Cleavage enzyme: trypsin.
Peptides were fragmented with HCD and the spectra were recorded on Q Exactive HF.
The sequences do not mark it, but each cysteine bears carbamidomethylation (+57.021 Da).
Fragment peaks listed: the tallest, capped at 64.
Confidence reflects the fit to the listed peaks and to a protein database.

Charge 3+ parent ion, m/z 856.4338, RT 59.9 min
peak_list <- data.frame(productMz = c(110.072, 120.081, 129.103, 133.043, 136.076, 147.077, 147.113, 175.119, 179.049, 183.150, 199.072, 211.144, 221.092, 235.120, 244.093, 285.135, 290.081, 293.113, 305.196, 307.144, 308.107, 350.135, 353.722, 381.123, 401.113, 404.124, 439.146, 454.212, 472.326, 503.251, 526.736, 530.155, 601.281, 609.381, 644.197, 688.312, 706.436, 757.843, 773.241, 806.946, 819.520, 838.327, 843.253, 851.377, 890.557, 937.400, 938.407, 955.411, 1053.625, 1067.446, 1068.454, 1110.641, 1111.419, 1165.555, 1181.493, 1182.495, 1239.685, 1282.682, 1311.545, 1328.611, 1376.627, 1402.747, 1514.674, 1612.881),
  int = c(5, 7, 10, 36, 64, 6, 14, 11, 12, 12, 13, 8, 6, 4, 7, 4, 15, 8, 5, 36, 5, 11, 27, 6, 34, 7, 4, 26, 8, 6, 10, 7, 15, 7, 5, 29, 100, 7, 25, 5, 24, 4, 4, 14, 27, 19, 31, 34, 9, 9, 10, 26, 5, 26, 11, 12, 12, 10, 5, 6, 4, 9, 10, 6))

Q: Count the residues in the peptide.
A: The peptide is 24 residues long.

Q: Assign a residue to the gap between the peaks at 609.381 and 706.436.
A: A difference of 97.055 is observed; it matches proline (P), residue mass 97.053.

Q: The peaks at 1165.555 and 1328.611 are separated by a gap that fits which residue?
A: Measured gap 163.056 versus residue mass 163.063: a match to tyrosine (Y).

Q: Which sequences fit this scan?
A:
- DSGDGVSHTVPIYEGYALPHAILR, 99%

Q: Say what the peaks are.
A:
immonium H: 110.072
immonium Y: 136.076
y1: 175.119
internal PI-CO: 183.150
internal PI: 211.144
internal GY: 221.092
internal PH: 235.120
internal YE: 293.113
y5^2: 305.196
internal YEG: 350.135
y6^2: 353.722
y4: 472.326
internal PIYE: 503.251
b11^2: 526.736
y5: 609.381
y6: 706.436
b15^2: 757.843
y14^2: 806.946
y7: 819.520
b9-H2O: 838.327
y8: 890.557
b10-H2O: 937.400
b10: 955.411
y9: 1053.625
y10: 1110.641
b12: 1165.555
y11: 1239.685
b13: 1328.611
y12: 1402.747
b15: 1514.674
y14: 1612.881